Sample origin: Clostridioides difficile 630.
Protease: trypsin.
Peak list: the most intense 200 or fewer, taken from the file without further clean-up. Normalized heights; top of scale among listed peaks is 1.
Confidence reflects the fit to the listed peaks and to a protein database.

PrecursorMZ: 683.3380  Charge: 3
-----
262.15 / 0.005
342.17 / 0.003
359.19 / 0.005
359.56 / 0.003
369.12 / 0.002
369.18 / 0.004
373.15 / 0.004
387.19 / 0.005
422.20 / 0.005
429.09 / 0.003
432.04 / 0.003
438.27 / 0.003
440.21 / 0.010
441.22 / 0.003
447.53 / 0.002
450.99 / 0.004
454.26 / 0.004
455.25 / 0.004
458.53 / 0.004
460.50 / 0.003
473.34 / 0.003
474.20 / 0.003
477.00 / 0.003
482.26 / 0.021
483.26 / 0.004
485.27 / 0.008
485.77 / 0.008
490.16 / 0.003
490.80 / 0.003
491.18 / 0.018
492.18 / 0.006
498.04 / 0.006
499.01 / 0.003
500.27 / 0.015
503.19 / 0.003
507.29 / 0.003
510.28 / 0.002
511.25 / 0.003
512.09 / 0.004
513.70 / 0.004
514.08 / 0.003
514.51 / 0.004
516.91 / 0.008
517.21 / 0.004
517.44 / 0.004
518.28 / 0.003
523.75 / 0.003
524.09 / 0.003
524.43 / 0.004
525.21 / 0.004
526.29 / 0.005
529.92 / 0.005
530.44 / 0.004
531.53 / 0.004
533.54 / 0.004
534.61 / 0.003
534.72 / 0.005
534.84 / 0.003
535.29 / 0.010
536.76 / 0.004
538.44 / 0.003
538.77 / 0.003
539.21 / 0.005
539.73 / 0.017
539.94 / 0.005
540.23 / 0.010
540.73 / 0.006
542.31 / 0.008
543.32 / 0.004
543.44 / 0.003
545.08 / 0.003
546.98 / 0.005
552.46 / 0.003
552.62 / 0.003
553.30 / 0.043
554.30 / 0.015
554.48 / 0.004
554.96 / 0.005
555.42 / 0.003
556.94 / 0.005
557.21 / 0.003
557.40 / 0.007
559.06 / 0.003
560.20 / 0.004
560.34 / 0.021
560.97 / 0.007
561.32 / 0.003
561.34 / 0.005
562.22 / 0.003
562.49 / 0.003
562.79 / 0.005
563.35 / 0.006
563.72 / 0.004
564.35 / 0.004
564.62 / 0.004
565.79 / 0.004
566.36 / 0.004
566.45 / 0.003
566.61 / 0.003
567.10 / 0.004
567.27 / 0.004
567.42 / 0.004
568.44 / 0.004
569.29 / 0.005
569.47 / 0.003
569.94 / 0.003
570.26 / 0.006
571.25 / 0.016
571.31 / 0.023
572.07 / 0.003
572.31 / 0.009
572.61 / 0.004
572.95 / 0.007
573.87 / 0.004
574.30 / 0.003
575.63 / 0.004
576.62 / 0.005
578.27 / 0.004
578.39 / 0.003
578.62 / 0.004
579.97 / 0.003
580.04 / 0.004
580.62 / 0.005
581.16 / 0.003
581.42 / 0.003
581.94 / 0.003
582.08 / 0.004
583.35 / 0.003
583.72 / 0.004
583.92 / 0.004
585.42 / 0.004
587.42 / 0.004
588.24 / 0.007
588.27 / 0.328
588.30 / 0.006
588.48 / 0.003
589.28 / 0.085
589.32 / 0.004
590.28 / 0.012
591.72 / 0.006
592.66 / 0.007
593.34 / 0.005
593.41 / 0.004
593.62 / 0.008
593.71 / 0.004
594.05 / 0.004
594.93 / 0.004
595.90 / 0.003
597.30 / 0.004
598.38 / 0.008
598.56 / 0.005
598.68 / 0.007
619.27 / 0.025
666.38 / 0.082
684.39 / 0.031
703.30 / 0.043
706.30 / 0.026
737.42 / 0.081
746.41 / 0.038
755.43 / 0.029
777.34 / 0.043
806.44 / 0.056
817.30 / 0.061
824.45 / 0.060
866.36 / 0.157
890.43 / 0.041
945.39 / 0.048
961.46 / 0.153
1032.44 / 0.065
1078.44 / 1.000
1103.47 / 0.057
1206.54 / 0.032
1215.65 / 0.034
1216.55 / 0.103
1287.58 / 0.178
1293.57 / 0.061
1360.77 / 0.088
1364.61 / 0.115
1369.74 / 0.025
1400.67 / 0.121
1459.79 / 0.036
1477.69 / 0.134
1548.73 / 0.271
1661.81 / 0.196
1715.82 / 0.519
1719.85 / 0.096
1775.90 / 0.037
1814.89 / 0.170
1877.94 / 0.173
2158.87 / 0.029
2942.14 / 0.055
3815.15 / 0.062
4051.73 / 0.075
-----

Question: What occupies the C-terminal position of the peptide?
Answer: Arginine, R.

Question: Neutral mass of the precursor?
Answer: Multiplying (m/z − 1.00728) by 3 gives a neutral mass of 2046.992 Da.

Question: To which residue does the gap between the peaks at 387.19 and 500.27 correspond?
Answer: A residue mass of 113.08, that of leucine or isoleucine (L/I), matches the observed gap of 113.08.

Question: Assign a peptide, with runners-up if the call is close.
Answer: TGDILALASKPDYDPNDSR
Confidence in the match: 99%

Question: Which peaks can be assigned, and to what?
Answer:
y2	262.15
y5	588.27
y6	703.30
y7	866.36
y9	1078.44
y9(2+)	539.73
y10	1206.54
y11	1293.57
y12	1364.61
y13	1477.69
y14	1548.73
y15	1661.81
b4	387.19
b5	500.27
b6	571.31
b8	755.43
y5-H2O	570.26
y5-NH3	571.25
b4-H2O	369.18
b5-H2O	482.26
b6-H2O	553.30
b7-H2O	666.38
b8-H2O	737.42
b9-H2O	824.45
a4	359.19
int(PDYD)	491.18
b5-H2O isotope	483.26
int(PDYD) isotope	492.18
y9(2+) isotope	540.23
y9(2+) 2nd isotope	540.73
b6-H2O isotope	554.30
b6 isotope	572.31
y5 isotope	589.28
y5 2nd isotope	590.28

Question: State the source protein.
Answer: Stage V sporulation protein D (Sporulation-specific penicillin-binding protein) (spoVD, Q182Z0), residues 253 to 271.

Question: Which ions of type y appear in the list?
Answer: y2, y5, y6, y7, y9, y10, y11, y12, y13, y14 and y15.

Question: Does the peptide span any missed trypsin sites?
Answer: It has none.

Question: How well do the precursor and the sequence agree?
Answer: Against the calculated m/z of 683.3359, the error is +3.1 ppm.